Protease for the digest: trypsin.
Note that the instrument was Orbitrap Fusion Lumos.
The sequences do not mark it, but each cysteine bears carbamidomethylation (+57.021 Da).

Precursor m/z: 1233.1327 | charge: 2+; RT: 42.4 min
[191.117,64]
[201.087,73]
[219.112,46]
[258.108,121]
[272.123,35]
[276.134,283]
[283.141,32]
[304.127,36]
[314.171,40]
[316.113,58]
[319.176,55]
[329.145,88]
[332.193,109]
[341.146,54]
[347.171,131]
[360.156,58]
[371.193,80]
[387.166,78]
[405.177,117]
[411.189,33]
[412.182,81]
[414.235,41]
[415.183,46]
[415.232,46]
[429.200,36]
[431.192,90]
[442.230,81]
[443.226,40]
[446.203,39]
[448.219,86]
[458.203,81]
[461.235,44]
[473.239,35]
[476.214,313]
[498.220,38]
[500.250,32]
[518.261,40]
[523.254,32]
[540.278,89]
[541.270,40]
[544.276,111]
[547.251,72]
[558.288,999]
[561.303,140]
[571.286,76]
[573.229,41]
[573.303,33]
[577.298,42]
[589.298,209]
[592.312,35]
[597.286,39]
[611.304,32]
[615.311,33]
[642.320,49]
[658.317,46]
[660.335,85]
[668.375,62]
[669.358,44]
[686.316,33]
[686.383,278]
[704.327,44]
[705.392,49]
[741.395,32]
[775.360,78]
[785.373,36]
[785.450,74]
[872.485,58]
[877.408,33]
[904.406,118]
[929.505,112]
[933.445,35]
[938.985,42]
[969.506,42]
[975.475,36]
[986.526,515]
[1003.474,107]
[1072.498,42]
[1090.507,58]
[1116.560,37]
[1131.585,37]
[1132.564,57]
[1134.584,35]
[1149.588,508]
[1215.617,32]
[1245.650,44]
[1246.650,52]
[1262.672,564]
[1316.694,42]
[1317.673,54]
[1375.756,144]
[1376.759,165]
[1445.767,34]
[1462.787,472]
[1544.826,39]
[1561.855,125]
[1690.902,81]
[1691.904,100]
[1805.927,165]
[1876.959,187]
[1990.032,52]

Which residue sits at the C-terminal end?
K, lysine.

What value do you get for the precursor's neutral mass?
With 1.00728 as the proton mass, (m/z − 1.00728) × 2 = 2464.251 Da.

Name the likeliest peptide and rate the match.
{"AFGAEIADEVSILYGGSVKPENAK": "99%"}

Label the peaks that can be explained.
{"191.117": "a2", "201.087": "int AE", "219.112": "b2", "258.108": "int GAE", "276.134": "b3", "314.171": "int AEI", "316.113": "int ADE", "319.176": "a4", "332.193": "y3", "341.146": "int PEN", "347.171": "b4", "371.193": "int GAEI", "405.177": "int FGAE", "412.182": "int PENA", "415.183": "int ADEV", "429.200": "int EIAD", "443.226": "y4-H2O", "448.219": "a5", "458.203": "b5-H2O", "461.235": "y4", "476.214": "b5", "540.278": "y5-H2O", "558.288": "y5", "561.303": "a6", "571.286": "b6-H2O", "589.298": "b6", "642.320": "b7-H2O", "660.335": "b7", "668.375": "y6-H2O", "669.358": "y6-NH3", "686.383": "y6", "775.360": "b8", "785.450": "y7", "872.485": "y8", "904.406": "b9", "929.505": "y9", "938.985": "y18^2+", "969.506": "y10-NH3", "975.475": "a10", "986.526": "y10", "1003.474": "b10", "1072.498": "b11-H2O", "1090.507": "b11", "1131.585": "y11-H2O", "1132.564": "y11-NH3", "1149.588": "y11", "1245.650": "y12-NH3", "1246.650": "y12-NH3 isotope", "1262.672": "y12", "1375.756": "y13", "1376.759": "y13 isotope", "1445.767": "y14-NH3", "1462.787": "y14", "1544.826": "y15-NH3", "1561.855": "y15", "1690.902": "y16", "1691.904": "y16 isotope", "1805.927": "y17", "1876.959": "y18", "1990.032": "y19"}

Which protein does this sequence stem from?
Triosephosphate isomerase (tpiA, A5FE44), residues 197 to 220.

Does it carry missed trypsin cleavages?
Zero missed sites.

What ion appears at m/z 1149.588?
mz=1149.588; ion=y11; description=the last 11 residues (YGGSVKPENAK), charge 1+